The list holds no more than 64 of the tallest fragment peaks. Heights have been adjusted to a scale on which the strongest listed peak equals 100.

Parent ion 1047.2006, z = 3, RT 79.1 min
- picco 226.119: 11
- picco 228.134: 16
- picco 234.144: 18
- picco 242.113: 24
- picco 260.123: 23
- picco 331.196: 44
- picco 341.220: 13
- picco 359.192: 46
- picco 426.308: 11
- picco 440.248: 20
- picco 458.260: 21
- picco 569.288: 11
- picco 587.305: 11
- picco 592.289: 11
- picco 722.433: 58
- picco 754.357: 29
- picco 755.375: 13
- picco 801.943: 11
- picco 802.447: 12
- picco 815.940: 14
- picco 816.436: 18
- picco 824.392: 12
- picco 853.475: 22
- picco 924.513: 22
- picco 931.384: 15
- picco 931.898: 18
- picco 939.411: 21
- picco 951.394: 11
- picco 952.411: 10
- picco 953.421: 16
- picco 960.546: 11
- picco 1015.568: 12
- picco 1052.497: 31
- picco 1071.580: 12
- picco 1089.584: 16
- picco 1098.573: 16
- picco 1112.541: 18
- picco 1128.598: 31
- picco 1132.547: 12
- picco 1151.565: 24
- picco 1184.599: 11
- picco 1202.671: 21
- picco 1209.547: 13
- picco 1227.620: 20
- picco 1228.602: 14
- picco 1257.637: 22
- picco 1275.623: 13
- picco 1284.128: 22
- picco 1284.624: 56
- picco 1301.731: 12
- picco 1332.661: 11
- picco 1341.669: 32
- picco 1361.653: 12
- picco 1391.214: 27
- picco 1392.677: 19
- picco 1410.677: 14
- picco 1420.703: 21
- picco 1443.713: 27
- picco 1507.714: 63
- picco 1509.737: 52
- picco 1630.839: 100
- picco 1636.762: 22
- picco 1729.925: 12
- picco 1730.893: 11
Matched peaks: y6 at 722.433, y7 at 853.475, y8 at 924.513, y9 at 1071.580, y10 at 1128.598, y11 at 1257.637, y12 at 1420.703, y14 at 1630.839, y14++ at 815.940, y15 at 1729.925, y23++ at 1227.620, y25++ at 1341.669, y26++ at 1391.214, b3 at 260.123, b4 at 359.192, b5 at 458.260, b15 at 1410.677, b16 at 1509.737, b16++ at 755.375, y25-H2O++ at 1332.661, b3-H2O at 242.113, b5-H2O at 440.248, b13-H2O at 1184.599, b15-H2O at 1392.677, a4 at 331.196, y14++ iso1 at 816.436
Top hit: TTGVVLDSGDGVTHAVPIYEGFAMPHSIIR
Estimated confidence: fairly high
Alternative assignments: -
Modifications: none; Elemental formula: C140H219N37O43S; Observed mass: 3138.580 Da; Residues the ladder does not order: T1-G3, L6-D7, S8-A15, P17-I18, P25-R30

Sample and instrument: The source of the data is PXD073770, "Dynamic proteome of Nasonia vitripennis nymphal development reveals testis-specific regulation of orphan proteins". The sample material stems from Nasonia vitripennis. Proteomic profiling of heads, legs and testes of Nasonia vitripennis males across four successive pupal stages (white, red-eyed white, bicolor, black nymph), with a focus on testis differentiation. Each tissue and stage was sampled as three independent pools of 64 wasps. Protease: trypsin. The experiment used Q Exactive HF as its mass spectrometer.